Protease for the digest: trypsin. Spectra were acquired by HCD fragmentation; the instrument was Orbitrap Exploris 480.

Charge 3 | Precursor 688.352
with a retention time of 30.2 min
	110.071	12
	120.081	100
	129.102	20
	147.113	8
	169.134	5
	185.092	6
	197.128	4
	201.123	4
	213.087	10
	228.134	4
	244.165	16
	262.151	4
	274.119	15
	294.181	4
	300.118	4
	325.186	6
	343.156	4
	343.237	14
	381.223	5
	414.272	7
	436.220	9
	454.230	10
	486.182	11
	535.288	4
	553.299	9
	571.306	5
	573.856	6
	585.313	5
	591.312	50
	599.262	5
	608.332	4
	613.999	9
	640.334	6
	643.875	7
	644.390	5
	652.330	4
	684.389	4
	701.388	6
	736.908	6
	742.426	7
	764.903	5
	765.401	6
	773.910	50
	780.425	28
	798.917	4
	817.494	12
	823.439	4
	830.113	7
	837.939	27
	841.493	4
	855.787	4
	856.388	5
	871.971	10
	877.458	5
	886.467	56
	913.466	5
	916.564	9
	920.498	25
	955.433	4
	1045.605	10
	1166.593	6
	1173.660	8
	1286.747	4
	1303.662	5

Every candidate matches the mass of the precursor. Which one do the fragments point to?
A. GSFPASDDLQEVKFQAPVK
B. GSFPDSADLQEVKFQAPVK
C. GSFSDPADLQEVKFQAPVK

B
Number of matched b and y ions: 12 for A, 14 for B and 12 for C.

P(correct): 0.99
Labelled peaks:
Imm-F: 120.08
y1-H2O: 129.10
y1: 147.11
PV-CO internal: 169.13
PD-CO internal: 185.09
PV internal: 197.13
PD internal: 213.09
b3-H2O: 274.12
PDS internal: 300.12
y3: 343.24
y4: 414.27
PDSAD internal: 486.18
y16³⁺: 591.31
y17³⁺: 640.33
y11²⁺: 643.88
y12²⁺: 701.39
y13²⁺: 736.91
y14²⁺: 780.43
y7: 817.49
y15²⁺: 837.94
y16-H2O²⁺: 877.46
y16²⁺: 886.47
y8: 916.56
y9: 1045.61
y10: 1173.66
y11: 1286.75
Probable co-eluting peptide: EAGLTVLNDPPVPGAHNTQVTFLHPK/4 at m/z 688.87, with y2 244.17, y3 381.22, b6 571.31, b7 684.39, y6 742.43, y7 841.49, b9 913.47